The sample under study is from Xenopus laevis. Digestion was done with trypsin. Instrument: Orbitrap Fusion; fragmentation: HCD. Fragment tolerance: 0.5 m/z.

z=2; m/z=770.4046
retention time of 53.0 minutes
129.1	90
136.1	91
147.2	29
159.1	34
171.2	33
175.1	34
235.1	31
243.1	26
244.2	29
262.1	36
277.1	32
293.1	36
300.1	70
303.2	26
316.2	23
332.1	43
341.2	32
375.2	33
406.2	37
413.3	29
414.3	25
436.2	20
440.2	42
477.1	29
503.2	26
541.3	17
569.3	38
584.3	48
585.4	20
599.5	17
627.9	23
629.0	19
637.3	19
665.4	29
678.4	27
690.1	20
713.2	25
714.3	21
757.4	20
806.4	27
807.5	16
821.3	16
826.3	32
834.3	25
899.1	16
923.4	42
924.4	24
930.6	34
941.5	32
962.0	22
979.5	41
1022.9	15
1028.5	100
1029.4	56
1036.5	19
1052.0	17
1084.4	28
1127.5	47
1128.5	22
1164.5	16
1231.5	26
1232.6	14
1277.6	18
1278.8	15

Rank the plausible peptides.
IGELVSDIEPSQPR, very strong, 99%

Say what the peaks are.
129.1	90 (unknown)
136.1	91 (unknown)
147.2	29 (unknown)
159.1	34 (unknown)
171.2	33 (b2)
175.1	34 (y1)
235.1	31 (unknown)
243.1	26 (unknown)
244.2	29 (unknown)
262.1	36 (unknown)
277.1	32 (unknown)
293.1	36 (unknown)
300.1	70 (b3)
303.2	26 (unknown)
316.2	23 (unknown)
332.1	43 (unknown)
341.2	32 (unknown)
375.2	33 (unknown)
406.2	37 (unknown)
413.3	29 (b4)
414.3	25 (unknown)
436.2	20 (unknown)
440.2	42 (unknown)
477.1	29 (unknown)
503.2	26 (unknown)
541.3	17 (unknown)
569.3	38 (unknown)
584.3	48 (y5)
585.4	20 (y5 isotope)
599.5	17 (unknown)
627.9	23 (unknown)
629.0	19 (unknown)
637.3	19 (unknown)
665.4	29 (unknown)
678.4	27 (unknown)
690.1	20 (unknown)
713.2	25 (unknown)
714.3	21 (unknown)
757.4	20 (unknown)
806.4	27 (unknown)
807.5	16 (unknown)
821.3	16 (unknown)
826.3	32 (y7)
834.3	25 (unknown)
899.1	16 (unknown)
923.4	42 (unknown)
924.4	24 (unknown)
930.6	34 (unknown)
941.5	32 (y8)
962.0	22 (unknown)
979.5	41 (unknown)
1022.9	15 (unknown)
1028.5	100 (y9)
1029.4	56 (y9 isotope)
1036.5	19 (unknown)
1052.0	17 (unknown)
1084.4	28 (unknown)
1127.5	47 (y10)
1128.5	22 (y10 isotope)
1164.5	16 (unknown)
1231.5	26 (unknown)
1232.6	14 (unknown)
1277.6	18 (unknown)
1278.8	15 (unknown)

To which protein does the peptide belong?
Gamma-tubulin complex component 6 (tubgcp6.L, A0A8J0UR45), residues 1249 to 1262.